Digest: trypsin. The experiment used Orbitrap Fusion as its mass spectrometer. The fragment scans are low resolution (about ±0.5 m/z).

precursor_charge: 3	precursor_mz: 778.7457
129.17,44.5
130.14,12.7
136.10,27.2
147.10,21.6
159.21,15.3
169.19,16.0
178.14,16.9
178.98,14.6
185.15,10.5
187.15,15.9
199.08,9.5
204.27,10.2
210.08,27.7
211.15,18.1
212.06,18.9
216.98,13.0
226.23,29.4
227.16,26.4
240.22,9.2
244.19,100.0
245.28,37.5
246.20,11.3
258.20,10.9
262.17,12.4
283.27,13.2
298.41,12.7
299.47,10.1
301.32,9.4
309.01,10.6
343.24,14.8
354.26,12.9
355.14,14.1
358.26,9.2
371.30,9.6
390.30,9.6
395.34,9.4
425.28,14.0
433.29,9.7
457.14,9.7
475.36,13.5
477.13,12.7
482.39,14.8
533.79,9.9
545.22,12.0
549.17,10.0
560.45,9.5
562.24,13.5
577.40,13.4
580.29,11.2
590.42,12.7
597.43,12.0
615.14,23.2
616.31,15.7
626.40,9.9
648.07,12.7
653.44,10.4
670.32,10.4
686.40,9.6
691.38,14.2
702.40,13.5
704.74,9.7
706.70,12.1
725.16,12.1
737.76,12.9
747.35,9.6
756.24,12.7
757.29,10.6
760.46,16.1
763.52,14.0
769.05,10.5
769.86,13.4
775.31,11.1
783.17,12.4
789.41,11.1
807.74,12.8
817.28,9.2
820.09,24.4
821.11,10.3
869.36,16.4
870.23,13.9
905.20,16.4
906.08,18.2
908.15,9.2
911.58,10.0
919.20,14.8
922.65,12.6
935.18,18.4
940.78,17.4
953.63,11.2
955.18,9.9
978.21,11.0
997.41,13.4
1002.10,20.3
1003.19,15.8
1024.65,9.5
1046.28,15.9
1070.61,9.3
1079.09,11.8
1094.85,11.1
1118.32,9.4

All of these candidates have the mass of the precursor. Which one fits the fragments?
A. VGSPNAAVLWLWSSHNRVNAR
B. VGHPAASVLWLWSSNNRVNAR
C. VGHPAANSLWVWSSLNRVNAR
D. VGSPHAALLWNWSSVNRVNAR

VGSPNAAVLWLWSSHNRVNAR, listed as A. Ion matches (b and y): 16 for A, 5 for B, 5 for C and 8 for D.

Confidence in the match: 99%
Labelled peaks:
| m/z | ion |
|---|---|
| 129.17 | a2 |
| 159.21 | imm(W) |
| 244.19 | b3 |
| 580.29 | b7-NH3 or y14+++ |
| 597.43 | b7 or y5-H2O |
| 648.07 | b12++ |
| 670.32 | y11++ |
| 763.52 | y12++ |
| 820.09 | y13++ |
| 905.20 | y15++ |
| 940.78 | y16++ |
| 953.63 | y8 |
| 1046.28 | y18++ |
| 1118.32 | y20++ |